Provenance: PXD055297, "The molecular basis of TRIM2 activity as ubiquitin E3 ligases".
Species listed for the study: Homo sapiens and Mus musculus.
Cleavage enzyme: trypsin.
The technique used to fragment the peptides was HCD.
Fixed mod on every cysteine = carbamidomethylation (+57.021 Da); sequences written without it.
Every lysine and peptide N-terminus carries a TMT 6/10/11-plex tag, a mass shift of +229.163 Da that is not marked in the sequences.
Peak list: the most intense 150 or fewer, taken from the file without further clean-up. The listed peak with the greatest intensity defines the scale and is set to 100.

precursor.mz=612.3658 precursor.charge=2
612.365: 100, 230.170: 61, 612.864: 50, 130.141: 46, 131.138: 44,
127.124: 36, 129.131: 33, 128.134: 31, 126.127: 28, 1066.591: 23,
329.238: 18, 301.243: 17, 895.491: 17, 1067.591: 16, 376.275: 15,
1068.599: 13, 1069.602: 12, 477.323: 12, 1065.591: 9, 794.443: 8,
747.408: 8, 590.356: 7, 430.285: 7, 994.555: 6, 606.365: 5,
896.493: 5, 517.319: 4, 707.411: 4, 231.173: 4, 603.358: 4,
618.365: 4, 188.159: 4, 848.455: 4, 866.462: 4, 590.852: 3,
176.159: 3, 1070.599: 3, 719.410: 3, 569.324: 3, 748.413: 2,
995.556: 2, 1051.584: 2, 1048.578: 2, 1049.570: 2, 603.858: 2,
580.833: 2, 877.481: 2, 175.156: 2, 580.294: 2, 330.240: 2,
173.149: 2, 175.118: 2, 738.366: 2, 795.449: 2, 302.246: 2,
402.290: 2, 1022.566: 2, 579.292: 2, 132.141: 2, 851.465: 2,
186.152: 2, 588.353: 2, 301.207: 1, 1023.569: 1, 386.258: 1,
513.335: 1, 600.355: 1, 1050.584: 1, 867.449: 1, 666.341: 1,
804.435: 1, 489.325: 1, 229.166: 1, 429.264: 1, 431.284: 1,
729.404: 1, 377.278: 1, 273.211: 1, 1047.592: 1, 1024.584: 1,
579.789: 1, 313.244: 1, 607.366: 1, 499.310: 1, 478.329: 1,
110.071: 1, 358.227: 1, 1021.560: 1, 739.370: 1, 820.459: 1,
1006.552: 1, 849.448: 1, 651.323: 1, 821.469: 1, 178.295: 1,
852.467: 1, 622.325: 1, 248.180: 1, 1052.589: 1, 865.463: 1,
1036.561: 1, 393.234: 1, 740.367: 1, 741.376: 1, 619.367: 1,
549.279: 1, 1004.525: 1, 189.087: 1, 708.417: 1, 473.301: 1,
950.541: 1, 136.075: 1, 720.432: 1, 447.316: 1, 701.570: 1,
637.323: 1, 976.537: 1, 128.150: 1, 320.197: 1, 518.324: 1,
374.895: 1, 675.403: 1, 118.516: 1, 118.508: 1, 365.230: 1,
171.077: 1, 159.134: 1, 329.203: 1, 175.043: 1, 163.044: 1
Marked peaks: 376.275 [y1], 477.323 [y2], 606.365 [y3], 707.411 [y4], 794.443 [y5], 895.491 [y6], 329.238 [b1], 430.285 [b2], 517.319 [b3], 618.365 [b4], 747.408 [b5], 848.455 [b6], 588.353 [y3-H2O], 877.481 [y6-H2O], 499.310 [b3-H2O], 600.355 [b4-H2O], 301.243 [a1], 402.290 [a2], 489.325 [a3], 719.410 [a5], 820.459 [a6], 603.358 [parent-H2O^2], 612.365 [parent^2], 171.077 [internal TS-H2O], 189.087 [internal TS], 230.170 [cleaved tag], 126.127 [tag reporter], 127.124 [tag reporter], 128.134 [tag reporter], 129.131 [tag reporter], 130.141 [tag reporter], 131.138 [tag reporter], 132.141 [tag reporter+i], 231.173 [cleaved tag+i], 302.246 [a1+i], 330.240 [b1+i], 377.278 [y1+i], 478.329 [y2+i], 518.324 [b3+i], 603.858 [parent-H2O^2+i], 607.366 [y3+i], 612.864 [parent^2+i], 619.367 [b4+i], 708.417 [y4+i], 748.413 [b5+i], 795.449 [y5+i], 821.469 [a6+i], 896.493 [y6+i]
Putative peptide: VTSTETK - very strong
Bonds covered: 6 of 6
Species: Mus musculus
Precursor neutral mass: 1222.717 Da
Residues whose order the peaks leave open: none